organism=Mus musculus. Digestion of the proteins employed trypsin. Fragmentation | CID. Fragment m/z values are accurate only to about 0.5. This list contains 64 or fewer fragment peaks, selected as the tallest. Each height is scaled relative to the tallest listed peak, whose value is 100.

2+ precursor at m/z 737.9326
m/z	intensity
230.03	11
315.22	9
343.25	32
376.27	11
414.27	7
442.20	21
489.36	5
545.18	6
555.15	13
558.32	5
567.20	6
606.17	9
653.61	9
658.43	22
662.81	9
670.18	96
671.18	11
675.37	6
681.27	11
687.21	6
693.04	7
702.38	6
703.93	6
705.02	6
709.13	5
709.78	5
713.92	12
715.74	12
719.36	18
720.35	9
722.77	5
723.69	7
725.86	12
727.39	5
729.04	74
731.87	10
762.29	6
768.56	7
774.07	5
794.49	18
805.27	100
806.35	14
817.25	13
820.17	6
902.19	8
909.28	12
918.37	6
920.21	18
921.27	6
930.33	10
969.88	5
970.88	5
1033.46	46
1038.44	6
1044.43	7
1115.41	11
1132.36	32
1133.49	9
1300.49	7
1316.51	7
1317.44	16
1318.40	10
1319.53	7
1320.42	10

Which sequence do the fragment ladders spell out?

Precursor m/z = 737.9326, charge = 2+, neutral mass = 1473.851 Da.

We read the y series from the C-terminus, starting from water plus a proton (19.018):
y(n) 545.18: +526.16 = an unread stretch
y(n) 805.27: +260.09 = possibly E + M, or F + L/I, or L/I + M(+15.99), or P + Y
y(n) 920.21: +114.94 = D
y(n) 1033.46: +113.25 = L/I
y(n) 1132.36: +98.90 = V
How far from the last y ion to MH+? 342.50 = L/I with the terminal +229.16

In the b series, reading runs from the N-terminus and begins at a proton (1.007):
b2 442.20: +441.19 = possibly D + P, or L/I + V, after taking off the terminal +229.16
b3 555.15: +112.95 = L/I
b4 670.18: +115.03 = D
b5 817.25: +147.07 = F
b6 930.33: +113.08 = L/I
b7 1044.43: +114.10 = N
b8 1115.41: +70.98 = A
b(n) 1300.49: +185.08 = possibly A + N, or G + Q
Gap from the last b ion to MH+ - H2O: 156.36 = R

That gives [TMT6plex]-LVLDFLNA(185.08 Da)R; these steps do not settle the rest. Read L as L or I.

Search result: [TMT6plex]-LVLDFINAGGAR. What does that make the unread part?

GGA accounts for the 185.08 gap (calc. 185.080).
Total: 1473.851 Da calculated, 1473.851 Da from the precursor.

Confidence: 0.99
Ion assignments: y8 = 805.27, b4 = 670.18, precursor-H2O++ = 729.04, y10 = 1033.46, y11 = 1132.36, b2 = 442.20, y9 = 920.21, y8 13C = 806.35, b5 = 817.25, b3 = 555.15, b8 = 1115.41, b4 13C = 671.18, b6 = 930.33, y11 13C = 1133.49, y9-H2O = 902.19, b7 = 1044.43, b11 = 1300.49, y6 = 545.18, y9 13C = 921.27